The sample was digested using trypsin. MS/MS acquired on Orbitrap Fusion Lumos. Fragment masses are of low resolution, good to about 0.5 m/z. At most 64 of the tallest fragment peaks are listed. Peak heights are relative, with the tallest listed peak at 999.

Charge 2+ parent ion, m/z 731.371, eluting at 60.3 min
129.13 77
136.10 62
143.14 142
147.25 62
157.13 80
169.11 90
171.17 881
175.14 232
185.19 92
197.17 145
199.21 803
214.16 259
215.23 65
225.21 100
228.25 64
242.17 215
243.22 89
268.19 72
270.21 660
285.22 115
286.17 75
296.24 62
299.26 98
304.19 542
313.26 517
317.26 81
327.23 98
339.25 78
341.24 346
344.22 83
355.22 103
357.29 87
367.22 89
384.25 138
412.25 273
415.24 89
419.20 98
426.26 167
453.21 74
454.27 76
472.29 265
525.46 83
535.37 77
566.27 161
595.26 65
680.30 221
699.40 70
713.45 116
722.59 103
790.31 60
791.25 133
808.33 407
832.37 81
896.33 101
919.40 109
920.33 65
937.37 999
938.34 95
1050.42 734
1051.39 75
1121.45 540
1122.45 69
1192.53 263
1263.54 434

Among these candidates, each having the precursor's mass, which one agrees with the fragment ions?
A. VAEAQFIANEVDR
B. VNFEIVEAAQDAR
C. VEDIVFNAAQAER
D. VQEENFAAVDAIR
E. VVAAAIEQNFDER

E fits best.

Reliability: confident, 99%
What each peak is: 157.13 is y1-H2O, 171.17 is a2, 175.14 is y1, 199.21 is b2, 242.17 is a3, 270.21 is b3, 304.19 is y2, 313.26 is a4, 341.24 is b4, 384.25 is a5, 412.25 is b5, 419.20 is y3, 525.46 is b6, 566.27 is y4, 680.30 is y5, 722.59 is parent-H2O 2+, 790.31 is y6-H2O, 791.25 is y6-NH3, 808.33 is y6, 919.40 is y7-H2O, 937.37 is y7, 938.34 is y7 isotope, 1050.42 is y8, 1051.39 is y8 isotope, 1121.45 is y9, 1122.45 is y9 isotope, 1192.53 is y10, 1263.54 is y11